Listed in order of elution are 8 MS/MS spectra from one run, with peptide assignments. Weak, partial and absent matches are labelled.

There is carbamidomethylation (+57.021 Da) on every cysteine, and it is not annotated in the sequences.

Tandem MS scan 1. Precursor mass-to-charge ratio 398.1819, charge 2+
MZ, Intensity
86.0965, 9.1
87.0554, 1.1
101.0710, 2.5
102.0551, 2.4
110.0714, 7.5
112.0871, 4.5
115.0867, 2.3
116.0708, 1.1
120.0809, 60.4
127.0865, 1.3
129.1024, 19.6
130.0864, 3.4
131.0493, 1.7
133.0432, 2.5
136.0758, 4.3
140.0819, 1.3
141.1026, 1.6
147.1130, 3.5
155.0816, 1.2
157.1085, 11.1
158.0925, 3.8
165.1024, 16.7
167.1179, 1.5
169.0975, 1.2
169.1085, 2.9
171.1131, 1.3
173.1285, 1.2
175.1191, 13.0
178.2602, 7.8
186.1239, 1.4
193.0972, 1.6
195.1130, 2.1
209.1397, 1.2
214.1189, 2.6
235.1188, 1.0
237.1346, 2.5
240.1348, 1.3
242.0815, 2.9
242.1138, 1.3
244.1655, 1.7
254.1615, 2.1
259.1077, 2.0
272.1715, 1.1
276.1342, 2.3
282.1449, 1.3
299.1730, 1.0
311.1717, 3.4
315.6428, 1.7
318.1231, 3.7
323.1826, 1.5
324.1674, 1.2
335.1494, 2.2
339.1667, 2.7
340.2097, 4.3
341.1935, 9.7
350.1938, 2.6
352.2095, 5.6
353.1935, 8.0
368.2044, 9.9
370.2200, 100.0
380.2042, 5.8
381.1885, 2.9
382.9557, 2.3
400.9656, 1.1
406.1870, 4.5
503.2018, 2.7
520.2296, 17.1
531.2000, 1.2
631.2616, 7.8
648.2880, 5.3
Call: none found

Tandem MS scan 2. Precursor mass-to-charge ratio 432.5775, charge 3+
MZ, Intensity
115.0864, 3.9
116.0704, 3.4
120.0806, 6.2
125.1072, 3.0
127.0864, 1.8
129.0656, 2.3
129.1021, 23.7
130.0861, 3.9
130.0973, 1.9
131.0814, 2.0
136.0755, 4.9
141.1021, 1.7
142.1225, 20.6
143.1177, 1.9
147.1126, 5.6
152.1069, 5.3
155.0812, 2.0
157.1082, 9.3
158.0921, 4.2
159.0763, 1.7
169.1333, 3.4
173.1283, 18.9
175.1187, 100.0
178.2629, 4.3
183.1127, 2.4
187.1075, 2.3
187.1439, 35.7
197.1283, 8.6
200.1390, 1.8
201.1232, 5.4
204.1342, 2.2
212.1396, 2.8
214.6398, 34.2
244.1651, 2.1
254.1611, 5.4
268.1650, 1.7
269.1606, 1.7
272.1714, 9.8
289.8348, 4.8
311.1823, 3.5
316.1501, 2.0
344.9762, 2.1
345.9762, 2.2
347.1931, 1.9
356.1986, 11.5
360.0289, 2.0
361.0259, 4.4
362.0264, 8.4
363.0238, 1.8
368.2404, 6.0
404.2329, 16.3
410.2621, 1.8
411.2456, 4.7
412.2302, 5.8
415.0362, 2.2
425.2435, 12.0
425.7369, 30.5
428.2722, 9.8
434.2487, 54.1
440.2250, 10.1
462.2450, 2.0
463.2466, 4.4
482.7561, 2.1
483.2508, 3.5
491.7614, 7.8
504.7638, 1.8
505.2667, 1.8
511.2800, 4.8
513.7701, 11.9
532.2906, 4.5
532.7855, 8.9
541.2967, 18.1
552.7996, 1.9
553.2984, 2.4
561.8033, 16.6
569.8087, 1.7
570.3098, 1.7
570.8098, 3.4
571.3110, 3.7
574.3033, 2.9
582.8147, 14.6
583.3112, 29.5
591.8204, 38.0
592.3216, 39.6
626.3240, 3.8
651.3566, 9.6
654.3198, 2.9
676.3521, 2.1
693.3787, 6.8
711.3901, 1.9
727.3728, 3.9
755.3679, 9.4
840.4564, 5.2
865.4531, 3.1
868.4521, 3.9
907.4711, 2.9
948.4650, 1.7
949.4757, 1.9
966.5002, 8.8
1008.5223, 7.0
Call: ITVDGPREPRR
Match confidence: 98%
Assignments: y1 (175.1187) | y3 (428.2722) | y3 2+ (214.6398) | y7 2+ (434.2487) | y8 2+ (491.7614) | y9 2+ (541.2967) | y10 2+ (591.8204) | b6 (583.3112) | b8 (868.4521) | b9 2+ (483.2508) | y1-H2O (157.1082) | y1-NH3 (158.0921) | y3-H2O (410.2621) | y3-NH3 (411.2456) | y7-H2O 2+ (425.2435) | y7-NH3 2+ (425.7369) | y8-H2O 2+ (482.7561) | y9-H2O 2+ (532.2906) | y9-NH3 2+ (532.7855) | y10-H2O 2+ (582.8147) | b2-H2O (197.1283) | a2 (187.1439) | a8 (840.4564) | internal GP-CO (127.0864) | internal GP (155.0812) | internal TV-CO (173.1283) | internal TV-H2O (183.1127) | internal TV (201.1232) | internal PR (254.1611) | internal GPR (311.1823) | internal TVD (316.1501) | internal GPRE (440.2250) | y10 2+ isotope (592.3216)

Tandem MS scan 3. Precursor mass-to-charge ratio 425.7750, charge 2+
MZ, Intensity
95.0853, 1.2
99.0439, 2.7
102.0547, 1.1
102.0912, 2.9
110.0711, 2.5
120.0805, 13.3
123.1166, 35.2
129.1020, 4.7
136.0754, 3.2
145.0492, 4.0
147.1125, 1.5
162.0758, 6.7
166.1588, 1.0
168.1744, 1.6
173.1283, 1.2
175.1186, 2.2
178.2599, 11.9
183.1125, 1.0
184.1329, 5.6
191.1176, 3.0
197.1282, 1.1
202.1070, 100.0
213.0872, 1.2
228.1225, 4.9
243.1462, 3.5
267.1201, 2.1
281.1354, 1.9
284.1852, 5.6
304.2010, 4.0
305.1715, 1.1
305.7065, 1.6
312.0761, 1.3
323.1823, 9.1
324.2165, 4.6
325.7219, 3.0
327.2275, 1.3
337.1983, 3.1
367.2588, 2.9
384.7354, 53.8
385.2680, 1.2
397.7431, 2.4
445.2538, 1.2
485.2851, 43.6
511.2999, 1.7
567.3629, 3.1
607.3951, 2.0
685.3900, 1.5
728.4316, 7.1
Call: no peptide assigned

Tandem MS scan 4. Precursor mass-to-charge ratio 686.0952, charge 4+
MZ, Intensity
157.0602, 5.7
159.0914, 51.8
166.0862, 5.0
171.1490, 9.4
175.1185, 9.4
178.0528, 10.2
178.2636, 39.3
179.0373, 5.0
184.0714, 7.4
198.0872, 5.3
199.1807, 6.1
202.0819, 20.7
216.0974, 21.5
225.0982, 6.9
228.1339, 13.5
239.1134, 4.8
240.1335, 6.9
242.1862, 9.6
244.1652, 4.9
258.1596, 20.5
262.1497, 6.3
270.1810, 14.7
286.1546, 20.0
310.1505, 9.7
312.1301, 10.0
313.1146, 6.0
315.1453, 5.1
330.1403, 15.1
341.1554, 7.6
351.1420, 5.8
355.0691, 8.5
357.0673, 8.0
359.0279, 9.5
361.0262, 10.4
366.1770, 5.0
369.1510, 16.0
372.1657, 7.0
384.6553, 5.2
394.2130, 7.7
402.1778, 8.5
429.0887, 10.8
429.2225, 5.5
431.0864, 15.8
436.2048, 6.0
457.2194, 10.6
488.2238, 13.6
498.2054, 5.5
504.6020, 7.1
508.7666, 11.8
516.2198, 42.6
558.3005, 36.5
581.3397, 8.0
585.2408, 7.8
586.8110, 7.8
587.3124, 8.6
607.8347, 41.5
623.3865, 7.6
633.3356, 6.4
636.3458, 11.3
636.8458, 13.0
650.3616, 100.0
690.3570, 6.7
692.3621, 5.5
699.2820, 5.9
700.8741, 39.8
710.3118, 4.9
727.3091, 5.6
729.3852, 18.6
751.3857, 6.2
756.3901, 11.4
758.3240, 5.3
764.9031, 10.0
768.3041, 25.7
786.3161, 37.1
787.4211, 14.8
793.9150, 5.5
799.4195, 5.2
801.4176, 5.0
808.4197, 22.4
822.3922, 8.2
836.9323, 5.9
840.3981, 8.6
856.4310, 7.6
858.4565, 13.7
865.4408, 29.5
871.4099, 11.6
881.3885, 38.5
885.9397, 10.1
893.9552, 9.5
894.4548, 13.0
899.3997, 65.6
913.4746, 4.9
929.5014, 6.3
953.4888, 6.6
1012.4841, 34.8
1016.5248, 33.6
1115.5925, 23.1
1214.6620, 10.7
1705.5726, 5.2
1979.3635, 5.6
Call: unknown

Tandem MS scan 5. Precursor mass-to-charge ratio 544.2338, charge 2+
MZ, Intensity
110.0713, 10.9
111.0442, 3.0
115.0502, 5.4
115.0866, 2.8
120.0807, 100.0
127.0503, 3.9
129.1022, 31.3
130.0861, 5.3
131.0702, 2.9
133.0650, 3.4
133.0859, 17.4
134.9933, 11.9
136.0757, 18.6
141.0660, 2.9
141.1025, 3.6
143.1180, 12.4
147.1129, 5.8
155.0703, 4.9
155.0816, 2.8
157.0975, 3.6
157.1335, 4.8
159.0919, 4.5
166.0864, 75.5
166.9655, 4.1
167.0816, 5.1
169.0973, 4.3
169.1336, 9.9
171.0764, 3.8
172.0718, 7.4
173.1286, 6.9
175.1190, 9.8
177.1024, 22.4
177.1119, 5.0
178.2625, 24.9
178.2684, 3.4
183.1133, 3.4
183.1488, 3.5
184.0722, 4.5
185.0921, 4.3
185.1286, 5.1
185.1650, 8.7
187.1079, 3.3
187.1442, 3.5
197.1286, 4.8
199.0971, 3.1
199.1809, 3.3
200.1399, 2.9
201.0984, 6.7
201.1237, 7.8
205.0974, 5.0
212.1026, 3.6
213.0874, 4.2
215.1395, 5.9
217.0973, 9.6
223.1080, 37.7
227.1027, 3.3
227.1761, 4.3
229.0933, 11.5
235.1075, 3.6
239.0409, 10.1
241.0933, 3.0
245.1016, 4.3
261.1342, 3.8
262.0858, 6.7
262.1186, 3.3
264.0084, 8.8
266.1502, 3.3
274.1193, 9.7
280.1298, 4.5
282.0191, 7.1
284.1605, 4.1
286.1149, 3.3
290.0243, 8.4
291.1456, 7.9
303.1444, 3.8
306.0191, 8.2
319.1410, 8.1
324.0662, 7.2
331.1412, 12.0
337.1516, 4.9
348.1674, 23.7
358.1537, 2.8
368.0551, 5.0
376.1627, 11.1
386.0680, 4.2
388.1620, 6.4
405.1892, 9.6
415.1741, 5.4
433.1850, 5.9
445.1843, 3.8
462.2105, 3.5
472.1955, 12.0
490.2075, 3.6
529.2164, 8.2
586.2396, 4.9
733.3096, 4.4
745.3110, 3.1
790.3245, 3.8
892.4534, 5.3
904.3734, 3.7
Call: unidentified

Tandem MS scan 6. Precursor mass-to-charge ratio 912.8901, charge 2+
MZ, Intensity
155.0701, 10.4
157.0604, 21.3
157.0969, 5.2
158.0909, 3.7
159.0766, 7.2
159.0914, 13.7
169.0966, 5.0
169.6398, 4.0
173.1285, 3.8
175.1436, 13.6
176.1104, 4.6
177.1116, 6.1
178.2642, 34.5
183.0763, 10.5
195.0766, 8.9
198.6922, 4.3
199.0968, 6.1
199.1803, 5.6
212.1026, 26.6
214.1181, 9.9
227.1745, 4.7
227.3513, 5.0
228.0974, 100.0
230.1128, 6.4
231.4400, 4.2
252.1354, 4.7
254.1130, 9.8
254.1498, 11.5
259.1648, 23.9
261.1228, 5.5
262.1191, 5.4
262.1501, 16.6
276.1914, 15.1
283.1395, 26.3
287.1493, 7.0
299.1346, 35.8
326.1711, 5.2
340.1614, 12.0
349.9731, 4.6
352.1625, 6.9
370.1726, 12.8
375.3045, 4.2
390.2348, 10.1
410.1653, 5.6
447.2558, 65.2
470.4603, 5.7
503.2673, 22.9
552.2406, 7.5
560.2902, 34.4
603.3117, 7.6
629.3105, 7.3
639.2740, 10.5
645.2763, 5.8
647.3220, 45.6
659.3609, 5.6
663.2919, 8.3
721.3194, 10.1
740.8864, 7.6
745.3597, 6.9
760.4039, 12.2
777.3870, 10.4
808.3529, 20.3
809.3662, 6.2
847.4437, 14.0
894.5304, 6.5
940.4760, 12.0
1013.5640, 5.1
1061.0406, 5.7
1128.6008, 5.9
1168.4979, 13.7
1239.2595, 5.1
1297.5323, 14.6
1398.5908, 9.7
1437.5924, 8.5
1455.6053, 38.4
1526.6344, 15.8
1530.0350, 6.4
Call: not identified

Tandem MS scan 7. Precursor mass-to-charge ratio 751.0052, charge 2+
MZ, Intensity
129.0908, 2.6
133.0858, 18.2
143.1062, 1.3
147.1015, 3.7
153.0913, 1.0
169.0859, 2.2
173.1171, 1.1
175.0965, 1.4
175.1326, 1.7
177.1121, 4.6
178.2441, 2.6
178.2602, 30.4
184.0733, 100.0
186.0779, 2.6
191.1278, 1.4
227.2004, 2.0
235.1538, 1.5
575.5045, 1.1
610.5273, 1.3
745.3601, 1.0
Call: none found

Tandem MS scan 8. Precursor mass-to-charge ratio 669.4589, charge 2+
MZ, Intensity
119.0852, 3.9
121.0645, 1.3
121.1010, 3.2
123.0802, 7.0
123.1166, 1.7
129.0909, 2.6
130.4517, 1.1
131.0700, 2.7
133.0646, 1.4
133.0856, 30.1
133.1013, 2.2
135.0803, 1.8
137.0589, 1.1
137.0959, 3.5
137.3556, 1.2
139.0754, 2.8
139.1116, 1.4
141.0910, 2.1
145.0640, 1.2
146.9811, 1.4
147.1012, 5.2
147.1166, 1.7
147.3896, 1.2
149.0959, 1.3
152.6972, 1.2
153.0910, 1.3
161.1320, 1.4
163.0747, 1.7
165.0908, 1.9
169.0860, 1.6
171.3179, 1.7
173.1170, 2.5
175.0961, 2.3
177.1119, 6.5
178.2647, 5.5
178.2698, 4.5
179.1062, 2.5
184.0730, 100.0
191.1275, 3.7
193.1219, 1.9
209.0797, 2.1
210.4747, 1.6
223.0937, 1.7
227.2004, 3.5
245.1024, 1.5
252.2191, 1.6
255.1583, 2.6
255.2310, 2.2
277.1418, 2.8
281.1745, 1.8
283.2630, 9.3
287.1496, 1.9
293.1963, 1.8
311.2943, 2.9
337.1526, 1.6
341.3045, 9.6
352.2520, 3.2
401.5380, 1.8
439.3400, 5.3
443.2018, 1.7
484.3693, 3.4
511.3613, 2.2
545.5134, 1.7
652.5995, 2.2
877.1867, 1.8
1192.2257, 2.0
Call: not identified

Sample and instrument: Sample from Homo sapiens. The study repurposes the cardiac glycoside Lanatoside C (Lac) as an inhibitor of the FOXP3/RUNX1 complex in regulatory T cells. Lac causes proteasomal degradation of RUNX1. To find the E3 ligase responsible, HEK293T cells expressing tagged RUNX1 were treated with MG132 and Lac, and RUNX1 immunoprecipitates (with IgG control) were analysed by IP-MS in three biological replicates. 293T-RUNX1-Clu-Myc cells pretreated with MG132 (5 µM, 1 h), then Lac for 6 h; anti-RUNX1 or IgG immunoprecipitation, SDS-PAGE with silver staining, gel strips cut into 2 mm slices, in-gel digestion; Orbitrap Fusion Lumos LC-MS/MS. Sample details: strain: HEK293T expressing RUNX1-Clu-Myc; genotype: overexpression of RUNX1-Clu-Myc; treatment: MG132 then Lanatoside C; dose: MG132 5 µM; time: MG132 1 h, then Lanatoside C 6 h. Protease: trypsin. Mass spectrometer: Orbitrap Fusion Lumos. Fragmentation method: HCD.